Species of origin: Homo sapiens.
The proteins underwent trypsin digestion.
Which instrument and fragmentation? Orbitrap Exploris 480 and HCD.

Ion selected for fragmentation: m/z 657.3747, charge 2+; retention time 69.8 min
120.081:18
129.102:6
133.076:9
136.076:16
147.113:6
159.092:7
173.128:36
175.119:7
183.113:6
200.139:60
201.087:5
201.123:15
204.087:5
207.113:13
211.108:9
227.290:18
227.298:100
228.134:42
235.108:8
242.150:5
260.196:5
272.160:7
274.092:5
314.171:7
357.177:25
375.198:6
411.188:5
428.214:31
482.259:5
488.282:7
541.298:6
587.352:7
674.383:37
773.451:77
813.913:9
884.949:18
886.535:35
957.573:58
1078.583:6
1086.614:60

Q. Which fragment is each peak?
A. 175.119 y1 +R; 375.198 y3 +AE; 488.282 y4 +I; 587.352 y5 +V; 674.383 y6 +S; 773.451 y7 +V; 886.535 y8 +I; 957.573 y9 +A; 1086.614 y10 +E; 228.134 b2 +NL; 357.177 b3 +E; 428.214 b4 +A; 541.298 b5 +I; 211.108 b2-NH3; 411.188 b4-NH3; 200.139 a2; 201.087 int(EA); 314.171 int(LEA)

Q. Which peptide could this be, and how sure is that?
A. NLEAIVSVIAER (99%)